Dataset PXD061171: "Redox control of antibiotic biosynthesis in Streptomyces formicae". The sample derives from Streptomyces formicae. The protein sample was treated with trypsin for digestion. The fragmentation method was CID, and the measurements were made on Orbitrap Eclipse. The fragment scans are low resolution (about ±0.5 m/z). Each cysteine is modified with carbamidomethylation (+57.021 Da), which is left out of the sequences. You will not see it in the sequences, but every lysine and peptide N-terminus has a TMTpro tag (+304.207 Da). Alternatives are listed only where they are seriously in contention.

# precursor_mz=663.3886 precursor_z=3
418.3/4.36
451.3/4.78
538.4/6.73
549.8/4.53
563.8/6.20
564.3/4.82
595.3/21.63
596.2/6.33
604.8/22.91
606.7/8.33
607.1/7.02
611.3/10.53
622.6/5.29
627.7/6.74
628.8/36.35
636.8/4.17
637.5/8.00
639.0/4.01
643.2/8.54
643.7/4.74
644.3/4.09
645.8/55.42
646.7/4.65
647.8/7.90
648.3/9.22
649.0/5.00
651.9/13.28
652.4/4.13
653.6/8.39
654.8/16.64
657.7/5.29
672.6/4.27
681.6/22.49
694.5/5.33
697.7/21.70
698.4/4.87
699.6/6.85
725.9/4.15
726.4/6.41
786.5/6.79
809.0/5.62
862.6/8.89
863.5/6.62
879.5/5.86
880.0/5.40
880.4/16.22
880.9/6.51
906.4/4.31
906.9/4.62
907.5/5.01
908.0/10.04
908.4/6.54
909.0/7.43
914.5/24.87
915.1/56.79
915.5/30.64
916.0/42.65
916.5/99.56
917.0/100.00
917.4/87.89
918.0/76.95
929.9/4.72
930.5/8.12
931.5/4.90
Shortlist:
#1 ISRPHGSSPAVGSK - 90%
Formula: C74[13C]14H148N22[15N]4O25
Calculated mass: 1987.1460 Da
Precursor mass error: -1.0 ppm
Taxon: Streptomyces formicae
Measured neutral mass: 1987.144 Da
Labelled peaks:
451.3  y1
538.4  y2
595.3  y3
694.5  y4
862.6  y6
418.3  b1
648.3  b10++
697.7  b11++
596.2  y3 isotope